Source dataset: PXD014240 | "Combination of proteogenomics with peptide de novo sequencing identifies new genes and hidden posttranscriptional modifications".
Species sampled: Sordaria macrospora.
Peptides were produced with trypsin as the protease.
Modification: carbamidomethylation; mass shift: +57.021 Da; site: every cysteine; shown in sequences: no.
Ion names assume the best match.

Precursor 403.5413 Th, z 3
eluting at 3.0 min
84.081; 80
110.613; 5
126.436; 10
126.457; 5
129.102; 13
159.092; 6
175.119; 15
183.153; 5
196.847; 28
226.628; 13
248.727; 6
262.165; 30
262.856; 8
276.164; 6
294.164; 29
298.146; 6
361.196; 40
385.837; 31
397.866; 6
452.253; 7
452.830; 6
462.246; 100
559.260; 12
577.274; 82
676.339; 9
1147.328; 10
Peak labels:
y3 462.246
y4 577.274
immonium K-NH3 84.081
y2 361.196
y1 175.119
b2++ 129.102
y4-H2O 559.260
y5 676.339
parent-NH3+++ 397.866
immonium W 159.092
Match: KKEM(ox)VDTWR
Match confidence: confident
Runners-up: none in contention
Mods: oxidation on M4
Elemental formula: C52H85N15O16S
Calculated monoisotopic mass: 1207.6019 Da
Matched intensity: 64%
Bonds covered: 6 of 8
From protein: N-acetyltransferase domain-containing protein (SMACR_03288, A0A8S9A1L5)
Location: 142-150
Order taken from the database: E3-M4